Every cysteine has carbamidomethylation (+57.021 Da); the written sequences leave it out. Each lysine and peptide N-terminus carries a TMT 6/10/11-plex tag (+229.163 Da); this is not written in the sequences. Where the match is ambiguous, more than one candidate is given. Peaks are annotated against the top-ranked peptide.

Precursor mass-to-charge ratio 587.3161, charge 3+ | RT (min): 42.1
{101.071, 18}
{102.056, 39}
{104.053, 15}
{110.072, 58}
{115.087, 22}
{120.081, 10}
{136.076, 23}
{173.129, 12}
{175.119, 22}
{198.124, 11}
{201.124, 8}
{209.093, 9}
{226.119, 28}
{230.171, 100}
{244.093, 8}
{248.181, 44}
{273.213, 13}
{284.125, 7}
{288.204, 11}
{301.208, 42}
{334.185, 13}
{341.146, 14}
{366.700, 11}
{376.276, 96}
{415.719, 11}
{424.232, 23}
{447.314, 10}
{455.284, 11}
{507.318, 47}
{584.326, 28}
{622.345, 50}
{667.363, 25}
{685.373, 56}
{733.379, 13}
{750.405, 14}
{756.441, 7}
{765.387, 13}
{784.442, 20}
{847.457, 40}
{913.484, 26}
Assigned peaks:
ion	m/z
Imm-Q	101.071
Imm-E	102.056
Imm-M	104.053
TV-CO internal	173.129
PQ-CO internal	198.124
TV internal	201.124
PQ internal	226.119
tag ion	230.171
QD internal	244.093
a1	273.213
PGE internal	284.125
b1	301.208
PQD internal	341.146
y4-H2O++	366.700
y1	376.276
y5-NH3++	415.719
y5++	424.232
b3	455.284
y2	507.318
b4	584.326
y3	622.345
b5-H2O	667.363
b5	685.373
y4-NH3	733.379
y4	750.405
b6	784.442
y5	847.457
b7	913.484
Proposed peptides:
#1 APGETVEPQDMK | confident, 99%
Calculated monoisotopic mass: 1758.9228 Da
Precursor error: +2.1 ppm
Explained intensity: 76%
Bond coverage: 10 of 11
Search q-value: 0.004
Protein's organism: Oreochromis niloticus
Neutral mass: 1758.926 Da
Termini: one end was not made by the enzyme

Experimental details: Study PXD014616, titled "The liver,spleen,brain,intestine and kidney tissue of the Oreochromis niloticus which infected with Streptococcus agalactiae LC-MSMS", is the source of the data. The analysed material came from Oreochromis niloticus niloticus. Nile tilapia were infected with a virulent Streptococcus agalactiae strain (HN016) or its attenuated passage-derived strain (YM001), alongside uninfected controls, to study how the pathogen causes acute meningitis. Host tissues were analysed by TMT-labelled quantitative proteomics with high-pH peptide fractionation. Conditions of this sample: fraction: 5. Enzyme used for proteolysis: trypsin. Fragmentation: HCD; instrument: Q Exactive.